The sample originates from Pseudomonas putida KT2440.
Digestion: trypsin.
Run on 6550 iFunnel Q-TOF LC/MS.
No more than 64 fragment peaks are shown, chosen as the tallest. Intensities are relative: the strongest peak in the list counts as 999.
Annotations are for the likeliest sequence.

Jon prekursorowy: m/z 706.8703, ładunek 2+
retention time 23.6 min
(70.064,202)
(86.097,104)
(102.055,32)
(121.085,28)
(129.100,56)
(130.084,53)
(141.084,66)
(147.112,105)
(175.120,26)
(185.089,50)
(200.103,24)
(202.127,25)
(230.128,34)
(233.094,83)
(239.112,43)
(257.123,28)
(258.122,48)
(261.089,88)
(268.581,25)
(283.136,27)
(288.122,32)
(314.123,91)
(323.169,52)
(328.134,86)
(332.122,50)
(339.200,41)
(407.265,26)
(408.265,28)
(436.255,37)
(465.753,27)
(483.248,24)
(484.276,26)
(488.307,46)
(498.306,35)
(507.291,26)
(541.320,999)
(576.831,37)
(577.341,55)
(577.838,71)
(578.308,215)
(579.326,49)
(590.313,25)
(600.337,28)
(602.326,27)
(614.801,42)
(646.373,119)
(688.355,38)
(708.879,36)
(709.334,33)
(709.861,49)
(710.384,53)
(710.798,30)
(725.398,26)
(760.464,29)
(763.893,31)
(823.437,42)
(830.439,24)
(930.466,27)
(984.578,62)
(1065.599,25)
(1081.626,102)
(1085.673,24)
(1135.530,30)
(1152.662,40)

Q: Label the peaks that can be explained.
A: P immonium 70.064; L/I immonium 86.097; a1 102.055; y1-NH3 130.084; y1 147.112; a2 233.094; b2 261.089; internal PPQ 323.169; b3 332.122; internal PQI 339.200; internal PPQI 436.255; y9-NH3^2 484.276; y4 488.307; y10^2 541.320; y11^2 576.831; y6 646.373; y9 984.578; y10 1081.626; b11-H2O 1135.530; y11 1152.662

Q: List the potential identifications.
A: EMAPPQISAEVLK [firm, 99%]

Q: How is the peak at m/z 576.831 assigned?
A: The annotation at m/z 576.831 is y11^2, which stands for the last 11 residues (APPQISAEVLK), charge 2+.

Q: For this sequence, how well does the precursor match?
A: The deviation from the calculated m/z of 706.8763 is -8.5 ppm.

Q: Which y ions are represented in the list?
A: y1, y4, y6, y9, y10 and y11.